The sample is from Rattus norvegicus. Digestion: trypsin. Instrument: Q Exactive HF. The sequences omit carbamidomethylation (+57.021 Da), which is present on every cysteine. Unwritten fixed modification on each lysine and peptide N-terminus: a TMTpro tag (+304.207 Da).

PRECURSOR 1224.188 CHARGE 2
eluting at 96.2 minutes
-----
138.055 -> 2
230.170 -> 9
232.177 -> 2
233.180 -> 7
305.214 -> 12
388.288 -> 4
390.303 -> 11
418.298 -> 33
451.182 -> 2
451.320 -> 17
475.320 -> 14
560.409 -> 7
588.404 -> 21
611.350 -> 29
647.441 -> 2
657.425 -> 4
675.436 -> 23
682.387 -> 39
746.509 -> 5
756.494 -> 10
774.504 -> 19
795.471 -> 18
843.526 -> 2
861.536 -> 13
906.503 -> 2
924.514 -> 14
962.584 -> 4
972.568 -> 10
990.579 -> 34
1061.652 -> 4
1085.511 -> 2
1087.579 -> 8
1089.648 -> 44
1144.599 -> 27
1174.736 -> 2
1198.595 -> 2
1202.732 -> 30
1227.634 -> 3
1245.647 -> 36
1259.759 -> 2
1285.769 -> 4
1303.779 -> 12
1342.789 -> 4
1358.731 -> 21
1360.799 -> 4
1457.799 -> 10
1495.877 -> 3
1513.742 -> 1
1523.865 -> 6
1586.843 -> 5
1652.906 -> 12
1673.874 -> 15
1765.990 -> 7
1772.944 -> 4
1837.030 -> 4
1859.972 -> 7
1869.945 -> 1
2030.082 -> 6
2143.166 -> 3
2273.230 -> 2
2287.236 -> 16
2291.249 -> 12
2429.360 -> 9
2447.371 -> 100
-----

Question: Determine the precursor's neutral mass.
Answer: 2446.361 Da, calculated as (m/z − 1.00728) × 2.

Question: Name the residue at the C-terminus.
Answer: Lysine (K)

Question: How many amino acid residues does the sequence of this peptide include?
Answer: 17 amino acid residues.

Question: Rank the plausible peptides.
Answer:
- IGLSVSEVITGYEIACK	0.99

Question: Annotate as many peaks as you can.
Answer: y1 at 451.320 | y2 at 611.350 | y3 at 682.387 | y4 at 795.471 | y5 at 924.514 | y6 at 1087.579 | y7 at 1144.599 | y8 at 1245.647 | y9 at 1358.731 | y10 at 1457.799 | y11 at 1586.843 | y12 at 1673.874 | y13 at 1772.944 | y14 at 1859.972 | y16 at 2030.082 | b1 at 418.298 | b2 at 475.320 | b3 at 588.404 | b4 at 675.436 | b5 at 774.504 | b6 at 861.536 | b7 at 990.579 | b8 at 1089.648 | b9 at 1202.732 | b10 at 1303.779 | b11 at 1360.799 | b12 at 1523.865 | b13 at 1652.906 | b14 at 1765.990 | b15 at 1837.030 | y5-H2O at 906.503 | y8-H2O at 1227.634 | b4-H2O at 657.425 | b5-H2O at 756.494 | b6-H2O at 843.526 | b7-H2O at 972.568 | b10-H2O at 1285.769 | b11-H2O at 1342.789 | a1 at 390.303 | a3 at 560.409 | a4 at 647.441 | a5 at 746.509 | a7 at 962.584 | a8 at 1061.652 | a9 at 1174.736 | a12 at 1495.877 | parent at 2447.371 | internal TGYE at 451.182 | tag ion at 305.214

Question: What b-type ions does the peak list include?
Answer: b1, b2, b3, b4, b5, b6, b7, b8, b9, b10, b11, b12, b13, b14 and b15.

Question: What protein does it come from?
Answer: T-complex protein 1 subunit theta (Cct8, D4ACB8), residues 121 to 137.